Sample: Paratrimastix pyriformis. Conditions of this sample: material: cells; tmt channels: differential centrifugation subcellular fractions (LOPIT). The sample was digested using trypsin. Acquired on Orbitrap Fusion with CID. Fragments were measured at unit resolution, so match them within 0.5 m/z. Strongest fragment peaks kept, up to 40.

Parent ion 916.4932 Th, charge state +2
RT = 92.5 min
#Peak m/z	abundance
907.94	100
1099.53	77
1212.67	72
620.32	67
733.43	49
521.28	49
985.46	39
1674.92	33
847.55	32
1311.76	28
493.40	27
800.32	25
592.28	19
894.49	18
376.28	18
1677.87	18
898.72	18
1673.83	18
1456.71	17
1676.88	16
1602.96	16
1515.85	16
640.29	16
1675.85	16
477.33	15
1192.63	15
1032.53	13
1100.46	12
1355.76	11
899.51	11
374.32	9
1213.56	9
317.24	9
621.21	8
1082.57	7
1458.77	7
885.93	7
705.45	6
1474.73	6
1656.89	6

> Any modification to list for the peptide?
Yes, it carries a TMT 6/10/11-plex tag on the N-terminus, carbamidomethylation on C9 and a TMT 6/10/11-plex tag on K12.

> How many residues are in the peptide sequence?
Length: 12 residues.

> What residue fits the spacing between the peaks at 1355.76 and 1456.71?
Peak-to-peak difference 100.95; matches threonine (T), residue mass 101.05.

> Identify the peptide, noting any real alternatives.
  (+229.16)-SGFVINGQC(+57.02)YTK(+229.16)	99%

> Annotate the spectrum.
b1 317.24 | b2 374.32 | y1 376.28 | y2 477.33 | y6++ or a3 493.40 | b3 521.28 | a4 592.28 | b4 620.32 | b4 M+1 621.21 | y3 640.29 | a5 705.45 | b5 733.43 | y4 800.32 | b6 847.55 | precursor-H2O++ 907.94 | y6 985.46 | b8 1032.53 | y7-NH3 1082.57 | y7 1099.53 | y7 M+1 1100.46 | b9 1192.63 | y8 1212.67 | y8 M+1 1213.56 | y9 1311.76 | b10 1355.76 | b11 1456.71 | y10 1458.77 | y11 1515.85